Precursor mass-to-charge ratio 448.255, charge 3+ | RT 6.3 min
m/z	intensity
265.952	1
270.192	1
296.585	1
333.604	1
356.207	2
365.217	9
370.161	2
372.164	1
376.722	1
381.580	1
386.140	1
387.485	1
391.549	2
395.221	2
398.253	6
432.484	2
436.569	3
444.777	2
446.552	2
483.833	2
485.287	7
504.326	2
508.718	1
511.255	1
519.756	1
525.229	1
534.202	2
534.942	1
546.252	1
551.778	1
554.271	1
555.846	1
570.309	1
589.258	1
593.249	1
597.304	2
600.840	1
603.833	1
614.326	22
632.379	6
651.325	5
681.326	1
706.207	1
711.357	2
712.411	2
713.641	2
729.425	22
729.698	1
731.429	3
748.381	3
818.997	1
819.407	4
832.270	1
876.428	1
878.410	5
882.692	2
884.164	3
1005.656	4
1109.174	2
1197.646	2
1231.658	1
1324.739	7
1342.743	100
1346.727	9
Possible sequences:
1. RLQSEPESIRK (firm)
Theoretical neutral mass: 1341.7365 Da
Source protein: Clathrin light chain A (CLTA, P09496)
Observed mass: 1341.743 Da
Order not fixed by the main ion series: R1-L2, E7-K11
Fragment matches: y5 = 632.379, y6 = 729.425, y6++ = 365.217, b2 = 270.192, b3 = 398.253, b4 = 485.287, b5 = 614.326, y6-NH3 = 712.411, b5-NH3 = 597.304, parent = 1342.743

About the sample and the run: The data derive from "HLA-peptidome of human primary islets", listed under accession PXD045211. Source species: Homo sapiens. Experimental condition: material: pancreatic islets; clinical group: non-diabetic donor; treatment: none (untreated); extract: HLA class I-bound peptides (W6/32 immunoprecipitation). No digest: the peptides were measured without adding a protease. Analysis was carried out on timsTOF SCP.